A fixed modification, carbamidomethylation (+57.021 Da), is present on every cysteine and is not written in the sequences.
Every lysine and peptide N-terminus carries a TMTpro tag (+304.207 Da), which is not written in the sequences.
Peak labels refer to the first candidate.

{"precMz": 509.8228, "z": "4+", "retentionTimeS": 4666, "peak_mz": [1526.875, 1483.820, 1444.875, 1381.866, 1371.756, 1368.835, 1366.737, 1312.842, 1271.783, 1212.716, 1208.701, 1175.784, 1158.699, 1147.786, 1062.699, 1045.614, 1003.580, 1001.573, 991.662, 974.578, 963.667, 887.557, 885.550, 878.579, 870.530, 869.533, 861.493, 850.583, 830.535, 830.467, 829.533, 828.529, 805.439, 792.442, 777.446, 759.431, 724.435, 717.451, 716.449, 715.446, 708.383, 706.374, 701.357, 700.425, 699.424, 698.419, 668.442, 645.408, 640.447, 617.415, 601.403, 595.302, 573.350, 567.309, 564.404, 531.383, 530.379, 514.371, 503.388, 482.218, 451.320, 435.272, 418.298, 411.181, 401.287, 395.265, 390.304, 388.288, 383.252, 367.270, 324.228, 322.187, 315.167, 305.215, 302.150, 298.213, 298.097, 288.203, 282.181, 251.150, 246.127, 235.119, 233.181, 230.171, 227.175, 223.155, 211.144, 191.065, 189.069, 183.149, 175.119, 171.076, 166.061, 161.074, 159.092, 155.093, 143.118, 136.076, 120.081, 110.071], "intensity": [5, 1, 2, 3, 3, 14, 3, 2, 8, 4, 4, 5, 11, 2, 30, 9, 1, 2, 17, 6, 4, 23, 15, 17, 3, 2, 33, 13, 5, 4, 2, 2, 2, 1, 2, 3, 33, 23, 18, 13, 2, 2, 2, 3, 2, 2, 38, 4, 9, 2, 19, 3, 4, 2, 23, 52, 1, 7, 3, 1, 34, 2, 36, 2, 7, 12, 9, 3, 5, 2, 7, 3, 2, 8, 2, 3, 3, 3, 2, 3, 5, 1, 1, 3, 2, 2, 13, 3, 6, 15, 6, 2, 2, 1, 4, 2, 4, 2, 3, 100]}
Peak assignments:
immonium H	110.07
internal PL-CO	183.15
internal PL	211.14
internal IH-CO	223.16
internal LI	227.18
internal HP	235.12
internal IH	251.15
internal HC	298.10
internal LIA	298.21
tag ion	305.22
internal AIH	322.19
internal PLI	324.23
b_4²⁺	383.25
a_1	390.30
internal PLIA	395.27
internal IHC	411.18
b_1	418.30
internal IAIH	435.27
y_1	451.32
internal AIHC	482.22
a_2	503.39
b_2	531.38
y_2	564.40
a_3	640.45
internal PLIAIH	645.41
b_3	668.44
y_3	724.44
a_5	850.58
y_4	861.49
b_5	878.58
a_6	963.67
y_5	974.58
b_6	991.66
y_6	1045.61
b_7	1062.70
a_8	1147.79
y_7	1158.70
b_8	1175.78
y_8	1271.78
b_9	1312.84
y_9	1368.84
Proposed peptide: IIHPLIAIHCLK
Estimated confidence: 99%
Modifications: only the fixed ones
Molecular formula: C83[13C]14H164N20[15N]4O20S
Theoretical neutral mass: 2035.2626 Da
Precursor error: -0.2 ppm
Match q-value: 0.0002
Precursor neutral mass: 2035.262 Da

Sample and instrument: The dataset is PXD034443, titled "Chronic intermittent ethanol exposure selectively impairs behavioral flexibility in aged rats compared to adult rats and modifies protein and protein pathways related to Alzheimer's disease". The sample originates from Rattus norvegicus. Sample details: material: hippocampus; time: young adult (8 weeks old at start); tmt mix: ethanol gavage and water gavage rats; fraction: 5. The protease here was trypsin. MS/MS acquired on Q Exactive HF.